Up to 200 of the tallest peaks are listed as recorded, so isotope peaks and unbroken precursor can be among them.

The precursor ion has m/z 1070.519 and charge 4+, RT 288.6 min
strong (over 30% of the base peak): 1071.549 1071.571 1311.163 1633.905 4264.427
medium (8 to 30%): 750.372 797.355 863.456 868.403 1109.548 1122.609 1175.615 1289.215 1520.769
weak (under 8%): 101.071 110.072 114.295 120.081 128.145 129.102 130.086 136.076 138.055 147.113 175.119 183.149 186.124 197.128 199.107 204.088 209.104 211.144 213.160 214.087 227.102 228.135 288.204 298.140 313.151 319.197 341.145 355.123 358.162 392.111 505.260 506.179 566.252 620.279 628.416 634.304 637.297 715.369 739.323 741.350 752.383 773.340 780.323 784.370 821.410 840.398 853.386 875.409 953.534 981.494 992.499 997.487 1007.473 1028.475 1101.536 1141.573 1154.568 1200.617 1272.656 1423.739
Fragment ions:
101.071 immonium Q
110.072 immonium H
120.081 immonium F
129.102 y1-18
130.086 y1-17
136.076 immonium Y
147.113 y1
183.149 internal PL-28
199.107 internal PE-28
211.144 internal PL
213.160 internal LV
227.102 internal PE
228.135 internal NL
319.197 y3
341.145 internal PEN
358.162 internal DEL
392.111 internal M[Oxidation]DE
505.260 y5
620.279 internal PLFM[Oxidation]D
634.304 y6
752.383 y14-17(2+)
773.340 b12(2+)
780.323 b6-17
797.355 b6
868.403 y8
981.494 y9
1007.473 b8
1109.548 y10
1154.568 b9
1311.163 y24(2+)
1423.739 y26-17(2+)
1520.769 y14
1633.905 y15
Candidate: YKDENFPLFM[Oxidation]DELPENLEGNPHLVALQQLAYEGETAK (confidence 90%)
PTMs: oxidation on M10 | Calculated mass: 4278.0467 Da | Bond coverage: 14 of 36 | Neutral mass: 4278.047 Da

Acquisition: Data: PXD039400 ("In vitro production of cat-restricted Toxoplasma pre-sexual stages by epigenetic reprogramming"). The study covers Homo sapiens and Toxoplasma gondii RH. Sample details: strain: RH AP2XII-1 mAID / AP2XI-2 mAID; material: infected human foreskin fibroblast cells; genotype: AP2XII-1 and AP2XI-2 conditional double knockdown (auxin-inducible degron); treatment: indole-3-acetic acid (AP2 depletion); time: 48 h; medium: DMEM with 10% fetal bovine serum. Protease used: trypsin. Data were collected on Q Exactive HF.